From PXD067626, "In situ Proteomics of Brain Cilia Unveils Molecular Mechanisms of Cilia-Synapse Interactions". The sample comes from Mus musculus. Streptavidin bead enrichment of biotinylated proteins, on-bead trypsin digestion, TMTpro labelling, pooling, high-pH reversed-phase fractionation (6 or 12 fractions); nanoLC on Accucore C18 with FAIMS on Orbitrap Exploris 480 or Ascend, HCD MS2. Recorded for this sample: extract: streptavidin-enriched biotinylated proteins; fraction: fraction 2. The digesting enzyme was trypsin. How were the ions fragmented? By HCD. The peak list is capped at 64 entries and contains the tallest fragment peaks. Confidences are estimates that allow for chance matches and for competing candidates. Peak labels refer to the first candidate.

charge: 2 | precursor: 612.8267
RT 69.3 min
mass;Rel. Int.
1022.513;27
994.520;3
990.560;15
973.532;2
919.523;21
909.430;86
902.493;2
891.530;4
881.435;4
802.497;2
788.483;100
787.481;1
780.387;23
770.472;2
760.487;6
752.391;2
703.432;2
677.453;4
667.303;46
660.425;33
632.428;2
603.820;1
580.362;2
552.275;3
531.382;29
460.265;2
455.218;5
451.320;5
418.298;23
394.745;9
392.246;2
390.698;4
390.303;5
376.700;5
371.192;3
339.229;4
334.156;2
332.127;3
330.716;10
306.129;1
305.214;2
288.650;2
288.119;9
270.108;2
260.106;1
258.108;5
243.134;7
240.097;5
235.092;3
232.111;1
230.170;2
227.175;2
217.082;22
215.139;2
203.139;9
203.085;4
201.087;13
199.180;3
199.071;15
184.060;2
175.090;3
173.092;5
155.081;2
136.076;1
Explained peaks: 788.483 b4+ | 660.425 b3+ | 531.382 b2+ | 418.298 b1+ | 217.082 y2-H2O+ | 919.523 b5+ | 990.560 b6+ | 201.087 int AE | 288.119 y3-H2O+ | 243.134 int LE | 760.487 a4+ | 258.108 int EQ | 173.092 int AE-CO | 390.303 a1+ | 240.097 int EQ-H2O | 203.085 int MA | 891.530 a5+ | 175.090 int MA-CO | 235.092 y2+ | 332.127 int MAE | 371.192 int LEQ | 770.472 b4-H2O+ | 215.139 int LE-CO | 902.493 b5-NH3+ | 632.428 a3+ | 305.214 tag ion | 973.532 b6-NH3+ | 306.129 y3+ | 260.106 int QM | 232.111 int QM-CO | 603.820 parent-H2O++
Proposed peptide: (tmtpro)-ILEQMAES (confidence 99%)
Modified residues: a TMTpro tag on the N-terminus
Share of listed intensity explained: 54%
Cleavages seen: 6 of 7
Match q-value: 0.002
Protein: Inositol polyphosphate-4-phosphatase type I A (Inpp4a, Q9EPW0)
Location: 245-252
Species: Mus musculus
Precursor neutral mass: 1223.639 Da
Residues whose order the peaks leave open: E7-S8